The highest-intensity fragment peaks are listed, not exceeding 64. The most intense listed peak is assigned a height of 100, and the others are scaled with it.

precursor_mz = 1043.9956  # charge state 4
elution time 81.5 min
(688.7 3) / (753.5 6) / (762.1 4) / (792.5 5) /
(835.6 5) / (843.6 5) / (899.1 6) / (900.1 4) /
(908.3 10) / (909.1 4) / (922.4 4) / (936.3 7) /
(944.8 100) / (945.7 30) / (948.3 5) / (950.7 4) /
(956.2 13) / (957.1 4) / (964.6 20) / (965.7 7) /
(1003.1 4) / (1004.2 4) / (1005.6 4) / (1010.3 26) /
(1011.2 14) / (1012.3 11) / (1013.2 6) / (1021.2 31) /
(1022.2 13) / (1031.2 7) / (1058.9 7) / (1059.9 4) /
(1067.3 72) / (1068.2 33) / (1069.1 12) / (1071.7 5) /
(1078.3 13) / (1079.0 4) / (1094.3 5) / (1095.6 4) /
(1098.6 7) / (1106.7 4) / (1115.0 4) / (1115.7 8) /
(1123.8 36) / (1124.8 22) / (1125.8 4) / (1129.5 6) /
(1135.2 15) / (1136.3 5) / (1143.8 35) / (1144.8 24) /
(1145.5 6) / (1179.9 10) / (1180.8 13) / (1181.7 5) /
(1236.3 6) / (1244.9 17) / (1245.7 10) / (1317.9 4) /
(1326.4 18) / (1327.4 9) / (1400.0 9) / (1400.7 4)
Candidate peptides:
1) ADN(+0.98)NFNKEQQNAFYEILNMPNLNEEQRN(+0.98)GFIQSLK - 10%
2) ADNN(+0.98)FNKEQQNAFYEILNMPNLNEEQRN(+0.98)GFIQSLK - 10%
3) ADNNFN(+0.98)KEQQNAFYEILNMPNLNEEQRN(+0.98)GFIQSLK - 10%
4) ADNNFNKEQQN(+0.98)AFYEILNMPNLNEEQRN(+0.98)GFIQSLK - 10%
Measured neutral mass: 4171.953 Da
Annotated peaks for the first candidate:
(688.7 3) "?" / (753.5 6) "?" / (762.1 4) "?" / (792.5 5) "y7" /
(835.6 5) "?" / (843.6 5) "?" / (899.1 6) "?" / (900.1 4) "?" /
(908.3 10) "b15^2" / (909.1 4) "?" / (922.4 4) "?" / (936.3 7) "?" /
(944.8 100) "y16^2" / (945.7 30) "?" / (948.3 5) "?" / (950.7 4) "?" /
(956.2 13) "?" / (957.1 4) "?" / (964.6 20) "b16^2" / (965.7 7) "?" /
(1003.1 4) "?" / (1004.2 4) "?" / (1005.6 4) "?" / (1010.3 26) "y17^2" /
(1011.2 14) "?" / (1012.3 11) "?" / (1013.2 6) "?" / (1021.2 31) "b17^2" /
(1022.2 13) "?" / (1031.2 7) "?" / (1058.9 7) "?" / (1059.9 4) "?" /
(1067.3 72) "y18^2" / (1068.2 33) "?" / (1069.1 12) "?" / (1071.7 5) "?" /
(1078.3 13) "b18^2" / (1079.0 4) "?" / (1094.3 5) "?" / (1095.6 4) "?" /
(1098.6 7) "?" / (1106.7 4) "?" / (1115.0 4) "?" / (1115.7 8) "?" /
(1123.8 36) "y19^2 or y28^3" / (1124.8 22) "?" / (1125.8 4) "?" / (1129.5 6) "?" /
(1135.2 15) "?" / (1136.3 5) "?" / (1143.8 35) "b19^2" / (1144.8 24) "?" /
(1145.5 6) "?" / (1179.9 10) "y20^2" / (1180.8 13) "?" / (1181.7 5) "?" /
(1236.3 6) "?" / (1244.9 17) "y21^2" / (1245.7 10) "?" / (1317.9 4) "?" /
(1326.4 18) "y22^2" / (1327.4 9) "?" / (1400.0 9) "y23^2" / (1400.7 4) "?"

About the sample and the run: The origin of the sample is Homo sapiens. The digesting enzyme was trypsin. Instrument = LTQ Orbitrap Velos; fragmentation = CID. Fragment masses are of low resolution, good to about 0.5 m/z.